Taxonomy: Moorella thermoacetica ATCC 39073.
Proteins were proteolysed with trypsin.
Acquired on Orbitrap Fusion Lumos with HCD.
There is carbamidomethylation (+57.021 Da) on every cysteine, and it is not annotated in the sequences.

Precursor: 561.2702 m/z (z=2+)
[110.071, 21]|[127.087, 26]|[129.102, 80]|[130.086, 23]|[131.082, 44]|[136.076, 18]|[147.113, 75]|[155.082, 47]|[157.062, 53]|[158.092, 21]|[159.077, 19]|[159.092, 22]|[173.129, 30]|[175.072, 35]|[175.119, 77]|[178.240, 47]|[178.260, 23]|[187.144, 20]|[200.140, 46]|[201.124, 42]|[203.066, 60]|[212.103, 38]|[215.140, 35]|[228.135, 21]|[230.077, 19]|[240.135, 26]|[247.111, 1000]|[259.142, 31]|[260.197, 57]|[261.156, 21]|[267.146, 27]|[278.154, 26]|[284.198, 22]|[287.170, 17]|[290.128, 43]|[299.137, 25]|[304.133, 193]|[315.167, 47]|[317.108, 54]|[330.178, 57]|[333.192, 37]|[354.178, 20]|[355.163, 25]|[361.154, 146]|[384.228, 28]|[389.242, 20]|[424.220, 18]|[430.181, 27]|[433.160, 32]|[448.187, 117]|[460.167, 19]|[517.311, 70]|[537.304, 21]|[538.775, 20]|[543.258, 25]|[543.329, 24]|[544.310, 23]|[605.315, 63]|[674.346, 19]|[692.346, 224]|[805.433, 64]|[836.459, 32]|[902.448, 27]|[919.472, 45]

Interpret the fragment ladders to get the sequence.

The precursor ion at m/z 561.2702 carries charge 2+, so its neutral mass is 1120.526 Da.

y series | from C-terminus | start H2O + H+ (19.018):
y1 147.113: +128.095 = K
y2 260.197: +113.084 = L/I
y3 389.242: +129.045 = E
y5 605.315: +216.073 = maybe D + T, or E + S; order not shown
y6 692.346: +87.031 = S
y7 805.433: +113.087 = L/I
y8 919.472: +114.039 = N
Final y -> MH+: 202.06 = maybe A + M, or D + S; order not shown

b ions: N-terminus first, starting mass one proton (1.007):
b2 203.066: +202.059 = maybe A + M, or D + S; order not shown
b3 317.108: +114.042 = N

Sequence with mass gaps: [gap 202.059]NLS[gap 216.073]ELK. Any L could be I.

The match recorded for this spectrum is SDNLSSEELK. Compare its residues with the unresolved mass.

SD accounts for the 202.059 gap (calc. 202.059).
SE accounts for the 216.073 gap (calc. 216.075).
The whole peptide comes to 1120.525 Da, against 1120.526 measured.

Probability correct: 99%
Fragment matches: 129.102 (y1-H2O); 130.086 (y1-NH3); 147.113 (y1); 175.072 (a2); 203.066 (b2); 260.197 (y2); 315.167 (int(NLS)); 317.108 (b3); 389.242 (y3); 433.160 (int(SSEE)); 605.315 (y5); 692.346 (y6); 805.433 (y7); 902.448 (y8-NH3); 919.472 (y8)